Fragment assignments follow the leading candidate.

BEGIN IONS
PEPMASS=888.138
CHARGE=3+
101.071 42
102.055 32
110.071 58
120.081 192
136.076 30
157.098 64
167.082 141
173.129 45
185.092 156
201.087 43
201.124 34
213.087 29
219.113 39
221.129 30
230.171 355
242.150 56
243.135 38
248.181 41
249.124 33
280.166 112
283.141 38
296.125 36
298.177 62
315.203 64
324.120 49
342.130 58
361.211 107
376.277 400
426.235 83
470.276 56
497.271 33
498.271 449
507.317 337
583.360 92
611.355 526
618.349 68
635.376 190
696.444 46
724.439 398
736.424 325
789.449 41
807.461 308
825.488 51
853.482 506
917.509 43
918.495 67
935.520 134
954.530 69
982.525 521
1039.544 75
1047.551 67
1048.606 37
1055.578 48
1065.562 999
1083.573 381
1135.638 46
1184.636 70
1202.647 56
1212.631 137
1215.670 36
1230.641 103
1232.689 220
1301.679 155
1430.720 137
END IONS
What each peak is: y1 +K(tmt) 376.277, y2 +M 507.317, y3 +Q 635.376, y4 +T 736.424, y5 +A 807.461, y6 +Q 935.520, y7 +L 1048.606, y8 +S 1135.638, y9 +P 1232.689, b1 +(tmt)-M 361.211, b2 +H 498.271, b3 +I 611.355, b4 +L 724.439, b5 +E 853.482, b6 +E 982.525, b7 +T 1083.573, b8 +F 1230.641, b9 +A 1301.679, b10 +E 1430.720, y3-NH3 618.349, y5-H2O 789.449, y6-H2O 917.509, y6-NH3 918.495, y9-NH3 1215.670, b7-H2O 1065.562, b8-H2O 1212.631, a2 470.276, a3 583.360, a4 696.444, a5 825.488, a6 954.530, a7 1055.578, a8 1202.647, internal PS-CO 157.098, internal PS-H2O 167.082, internal SL-CO 173.129, internal PS 185.092, internal AE 201.087, internal SL 201.124, internal FA 219.113, internal TF-CO 221.129, internal LQ 242.150, internal LE 243.135, internal TF 249.124, internal PSL-H2O 280.166, internal PSL 298.177, internal PSLQ 426.235, internal PSLQA 497.271, Q immonium 101.071, E immonium 102.055, H immonium 110.071, F immonium 120.081, cleaved tag 230.171
Assignment: (tmt)-MHILEETFAEPSLQATQMK(tmt)
Reliability: 0.99
Lower-ranked matches: nothing close
Modified residues: a TMT 6/10/11-plex tag on the N-terminus and a TMT 6/10/11-plex tag on K19
Elemental formula: C112[13C]8H194N26[15N]2O35S2
Calculated monoisotopic mass: 2661.3912 Da
Bond coverage: 18 of 18
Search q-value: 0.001
From protein: Myocardin-related transcription factor B (MRTFB, Q9ULH7)
Location: 102-120
Species: Homo sapiens
Observed mass: 2661.392 Da
Stretches of unproven order: none

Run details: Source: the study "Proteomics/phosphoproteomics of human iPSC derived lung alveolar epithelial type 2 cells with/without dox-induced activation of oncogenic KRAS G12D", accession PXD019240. The sample under study is from Homo sapiens. Protease used: trypsin. The experiment used Q Exactive HF-X as its mass spectrometer. Processing: isotope clusters collapsed and converted to charge 1; other peaks left as measured.